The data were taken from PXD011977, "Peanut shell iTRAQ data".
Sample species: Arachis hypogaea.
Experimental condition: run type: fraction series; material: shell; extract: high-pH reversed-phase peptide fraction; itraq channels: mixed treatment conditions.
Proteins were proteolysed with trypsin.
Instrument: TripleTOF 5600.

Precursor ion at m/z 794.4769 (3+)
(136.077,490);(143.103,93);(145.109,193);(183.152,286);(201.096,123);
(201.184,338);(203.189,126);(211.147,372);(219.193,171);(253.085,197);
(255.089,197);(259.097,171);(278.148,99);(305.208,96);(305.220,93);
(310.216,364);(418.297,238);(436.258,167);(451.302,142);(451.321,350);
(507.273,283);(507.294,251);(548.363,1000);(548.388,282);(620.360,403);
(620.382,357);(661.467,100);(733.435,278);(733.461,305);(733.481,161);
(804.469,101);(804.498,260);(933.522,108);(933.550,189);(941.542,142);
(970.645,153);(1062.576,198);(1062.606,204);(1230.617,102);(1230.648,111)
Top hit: (itraq8)-MALIAEEVSYPIVIPK(itraq8) [near certain, 99%]
PTMs: an iTRAQ 8-plex tag on the N-terminus and an iTRAQ 8-plex tag on K16; Chemical formula: C97[13C]14H185N23[15N]2O29S; Monoisotopic mass: 2380.3901 Da; Precursor mass error: +7.9 ppm; Share of listed intensity explained: 53%; Bond coverage: 11 of 15; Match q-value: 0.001; Source protein: glucan endo-1,3-beta-D-glucosidase (Ahy_A04g017529, A0A445DBB9); Protein positions: 355-370; Neutral mass: 2380.409 Da
Ion assignments:
(136.077,490) <Imm-Y>;(143.103,93) <none>;(145.109,193) <none>;(183.152,286) <int PI-CO>;(201.096,123) <none>;
(201.184,338) <none>;(203.189,126) <none>;(211.147,372) <int PI>;(219.193,171) <none>;(253.085,197) <none>;
(255.089,197) <none>;(259.097,171) <none>;(278.148,99) <none>;(305.208,96) <none>;(305.220,93) <none>;
(310.216,364) <int PIV>;(418.297,238) <none>;(436.258,167) <b(1)+>;(451.302,142) <none>;(451.321,350) <y(1)+>;
(507.273,283) <none>;(507.294,251) <b(2)+>;(548.363,1000) <y(2)+>;(548.388,282) <none>;(620.360,403) <none>;
(620.382,357) <b(3)+>;(661.467,100) <y(3)+>;(733.435,278) <none>;(733.461,305) <b(4)+>;(733.481,161) <none>;
(804.469,101) <none>;(804.498,260) <b(5)+>;(933.522,108) <none>;(933.550,189) <b(6)+>;(941.542,142) <none>;
(970.645,153) <y(6)+>;(1062.576,198) <b(7)+>;(1062.606,204) <none>;(1230.617,102) <none>;(1230.648,111) <b(9)-H2O+>